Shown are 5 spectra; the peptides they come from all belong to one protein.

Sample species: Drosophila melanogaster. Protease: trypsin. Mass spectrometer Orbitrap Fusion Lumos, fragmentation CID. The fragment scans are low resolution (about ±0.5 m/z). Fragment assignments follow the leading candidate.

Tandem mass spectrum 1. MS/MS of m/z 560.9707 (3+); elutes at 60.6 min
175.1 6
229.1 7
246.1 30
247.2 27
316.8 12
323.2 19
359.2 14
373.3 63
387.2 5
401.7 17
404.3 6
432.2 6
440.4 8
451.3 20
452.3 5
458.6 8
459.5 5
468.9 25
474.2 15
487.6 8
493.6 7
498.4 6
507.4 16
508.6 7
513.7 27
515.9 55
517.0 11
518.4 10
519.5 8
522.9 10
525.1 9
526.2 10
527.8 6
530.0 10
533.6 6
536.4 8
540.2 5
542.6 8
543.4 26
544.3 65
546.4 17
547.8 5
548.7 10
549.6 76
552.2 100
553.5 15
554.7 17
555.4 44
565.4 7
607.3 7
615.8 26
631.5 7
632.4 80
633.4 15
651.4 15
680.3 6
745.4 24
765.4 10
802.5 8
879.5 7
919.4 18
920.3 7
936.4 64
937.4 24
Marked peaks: 175.1 [y1], 451.3 [y3], 552.2 [y4], 651.4 [y5], 765.4 [y6], 879.5 [y7], 440.4 [y7++], 936.4 [y8], 468.9 [y8++], 404.3 [b1], 518.4 [b2], 632.4 [b3], 745.4 [b4], 373.3 [b4++], 802.5 [b5], 515.9 [b7++], 565.4 [b8++], 615.8 [b9++], 919.4 [y8-NH3], 555.4 [prec-H2O+++], 452.3 [y3 M+1], 920.3 [y8-NH3 M+1], 937.4 [y8 M+1]
Peptide call: [+304.2071]-VNNLGNNVTFER
Match probability: 0.99
Close rivals: n/a

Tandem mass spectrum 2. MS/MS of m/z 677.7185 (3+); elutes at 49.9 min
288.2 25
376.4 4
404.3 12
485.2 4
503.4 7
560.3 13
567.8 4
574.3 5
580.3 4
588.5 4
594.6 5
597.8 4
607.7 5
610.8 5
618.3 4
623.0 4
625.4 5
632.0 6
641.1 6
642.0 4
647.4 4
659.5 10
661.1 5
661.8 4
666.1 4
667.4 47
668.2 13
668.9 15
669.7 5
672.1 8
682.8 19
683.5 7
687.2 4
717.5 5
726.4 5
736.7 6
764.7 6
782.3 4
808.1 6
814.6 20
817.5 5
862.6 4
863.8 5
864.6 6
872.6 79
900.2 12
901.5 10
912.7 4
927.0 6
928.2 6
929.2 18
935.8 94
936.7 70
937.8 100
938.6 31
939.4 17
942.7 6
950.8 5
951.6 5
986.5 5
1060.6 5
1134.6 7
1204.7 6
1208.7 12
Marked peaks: 288.2 [y2], 580.3 [y4], 667.4 [y5], 782.3 [y6], 814.6 [y11++], 404.3 [b1], 503.4 [b2], 574.3 [b3], 817.5 [b5], 625.4 [b6++], 682.8 [b7++], 726.4 [b8++], 808.1 [b9++], 872.6 [b10++], 929.2 [b11++], 376.4 [a1], 668.2 [y5 M+1]
Peptide call: [+304.2071]-VVANEK[+304.2071]DSYELR
Match probability: 0.99
Close rivals: n/a

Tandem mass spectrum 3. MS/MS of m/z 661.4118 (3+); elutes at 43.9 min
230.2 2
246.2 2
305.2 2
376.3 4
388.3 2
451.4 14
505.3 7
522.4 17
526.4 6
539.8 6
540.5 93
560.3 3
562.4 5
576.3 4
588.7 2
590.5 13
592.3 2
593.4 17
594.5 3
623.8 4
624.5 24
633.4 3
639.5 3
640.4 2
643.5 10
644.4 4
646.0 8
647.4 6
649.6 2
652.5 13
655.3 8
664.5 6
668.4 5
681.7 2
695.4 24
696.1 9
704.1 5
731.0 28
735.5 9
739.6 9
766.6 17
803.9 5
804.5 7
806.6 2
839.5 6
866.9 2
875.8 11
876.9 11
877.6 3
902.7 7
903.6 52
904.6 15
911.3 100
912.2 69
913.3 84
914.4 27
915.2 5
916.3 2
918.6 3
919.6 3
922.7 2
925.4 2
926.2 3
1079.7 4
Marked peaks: 451.4 [y1], 522.4 [y2], 593.4 [y3], 664.5 [y4], 735.5 [y5], 806.6 [y6], 903.6 [y7], 668.4 [y8++], 704.1 [y9++], 739.6 [y10++], 376.3 [b1], 576.3 [b3], 1079.7 [b5], 540.5 [b5++], 624.5 [b7++], 695.4 [b9++], 731.0 [b10++], 766.6 [b11++], 594.5 [y3 M+1], 904.6 [y7 M+1]
Peptide call: [+304.2071]-AEAAK[+304.2071]PAAAAAK[+304.2071]
Match probability: 0.99
Close rivals: n/a

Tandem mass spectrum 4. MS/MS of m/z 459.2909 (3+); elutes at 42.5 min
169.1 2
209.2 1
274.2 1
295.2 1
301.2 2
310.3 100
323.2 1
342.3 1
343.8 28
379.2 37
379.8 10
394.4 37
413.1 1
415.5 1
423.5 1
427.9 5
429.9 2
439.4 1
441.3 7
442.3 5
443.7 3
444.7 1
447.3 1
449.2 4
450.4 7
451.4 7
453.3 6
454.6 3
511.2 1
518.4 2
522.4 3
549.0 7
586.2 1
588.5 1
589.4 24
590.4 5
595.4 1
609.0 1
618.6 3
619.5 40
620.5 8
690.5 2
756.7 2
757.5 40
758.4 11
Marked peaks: 522.4 [y2], 619.5 [y3], 310.3 [y3++], 690.5 [y4], 394.4 [y5++], 589.4 [b4], 343.8 [b5++], 757.5 [b6], 379.2 [b6++], 427.9 [b7++], 453.3 [prec-H2O+++], 590.4 [b4 M+1], 620.5 [y3 M+1], 758.4 [b6 M+1]
Peptide call: [+304.2071]-AAAAPAPAK[+304.2071]
Match probability: 0.99
Close rivals: n/a

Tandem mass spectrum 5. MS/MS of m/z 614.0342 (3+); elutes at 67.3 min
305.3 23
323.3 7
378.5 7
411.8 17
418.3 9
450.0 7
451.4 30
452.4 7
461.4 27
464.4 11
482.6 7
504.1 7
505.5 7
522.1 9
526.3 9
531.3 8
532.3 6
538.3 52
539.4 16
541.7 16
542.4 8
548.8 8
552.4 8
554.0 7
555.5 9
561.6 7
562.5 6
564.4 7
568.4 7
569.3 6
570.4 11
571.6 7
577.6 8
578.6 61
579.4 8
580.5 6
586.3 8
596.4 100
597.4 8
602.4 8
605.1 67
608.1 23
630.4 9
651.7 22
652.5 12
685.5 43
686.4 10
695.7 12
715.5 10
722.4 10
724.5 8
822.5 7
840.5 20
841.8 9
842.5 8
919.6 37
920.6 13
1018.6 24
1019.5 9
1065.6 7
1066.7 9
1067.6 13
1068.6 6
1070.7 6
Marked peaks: 538.3 [y2], 685.5 [y3], 822.5 [y4], 411.8 [y4++], 461.4 [y5++], 418.3 [b1], 531.3 [b2], 630.4 [b3], 919.6 [b6], 1018.6 [b7], 578.6 [b8++], 695.7 [b10++], 602.4 [a3], 451.4 [y1 or b6-H2O++], 608.1 [prec-H2O+++], 539.4 [y2 M+1], 686.4 [y3 M+1], 920.6 [b6 M+1], 1019.5 [b7 M+1]
Peptide call: [+304.2071]-LIVSSDVHFSK[+304.2071]
Match probability: 0.99
Close rivals: n/a

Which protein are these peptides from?
Large ribosomal subunit protein eL22 (RpL22, P50887).

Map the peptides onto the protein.
AEAAKPAAAAAK (40-51), AAAAPAPAK (105-113), VNNLGNNVTFER (225-236), LIVSSDVHFSK (241-251), VVANEKDSYELR (273-284).

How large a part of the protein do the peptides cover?
They cover 56 of 299 residues (19%).